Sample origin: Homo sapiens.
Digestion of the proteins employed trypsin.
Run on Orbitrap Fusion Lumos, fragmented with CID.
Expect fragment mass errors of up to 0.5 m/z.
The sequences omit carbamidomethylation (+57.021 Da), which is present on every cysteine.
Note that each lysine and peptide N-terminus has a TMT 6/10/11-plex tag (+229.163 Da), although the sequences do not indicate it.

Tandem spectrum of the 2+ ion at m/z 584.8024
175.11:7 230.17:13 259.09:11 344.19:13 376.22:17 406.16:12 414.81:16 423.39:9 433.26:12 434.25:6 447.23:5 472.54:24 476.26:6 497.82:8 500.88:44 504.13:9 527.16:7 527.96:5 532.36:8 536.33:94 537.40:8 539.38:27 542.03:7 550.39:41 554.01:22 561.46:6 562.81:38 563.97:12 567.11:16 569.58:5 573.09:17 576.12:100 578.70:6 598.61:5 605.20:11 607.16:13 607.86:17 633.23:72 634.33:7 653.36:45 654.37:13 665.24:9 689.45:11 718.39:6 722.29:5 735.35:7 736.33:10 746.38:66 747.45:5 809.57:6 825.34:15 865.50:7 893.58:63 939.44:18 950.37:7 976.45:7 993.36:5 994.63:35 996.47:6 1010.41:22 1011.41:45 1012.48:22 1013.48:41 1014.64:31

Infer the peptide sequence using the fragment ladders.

Since the precursor at m/z 584.8024 has charge 2+, its neutral mass is 1167.590 Da.

Beginning at water plus a proton (19.018), read the y ions from the C-terminus:
y1 175.11: +156.09 = R
y3 423.39: +248.28 = a gap that fits F + T, or M(+15.99) + T (order open)
y4 536.33: +112.94 = L/I
y5 665.24: +128.91 = E
y6 825.34: +160.10 = C(+57.02)
Beyond the last y ion, up to the whole peptide (MH+): 343.26 = N with the terminal +229.16

b fragments, read from the N-terminus, starting with one proton (1.007):
b1 344.19: +343.18 = N with the terminal +229.16
b2 504.13: +159.94 = C(+57.02)
b3 633.23: +129.10 = E
b4 746.38: +113.15 = L/I
b5 893.58: +147.20 = F
b6 994.63: +101.05 = T
Delta (MH+ - H2O - last b): 155.96 = R

We match the spectrum to NCELFTR, calculated mass 1167.591 Da. The mass differences alone cannot distinguish L from I.

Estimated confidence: very strong
Peak assignments:
  175.11 y_1
  259.09 y_2-NH3
  344.19 b_1
  406.16 y_3-NH3
  423.39 y_3
  476.26 a_2
  504.13 b_2
  536.33 y_4
  537.40 y_4 iso1
  576.12 prec-H2O++
  605.20 a_3
  633.23 b_3
  634.33 b_3 iso1
  665.24 y_5
  718.39 a_4
  746.38 b_4
  747.45 b_4 iso1
  825.34 y_6
  865.50 a_5
  893.58 b_5
  976.45 b_6-H2O
  994.63 b_6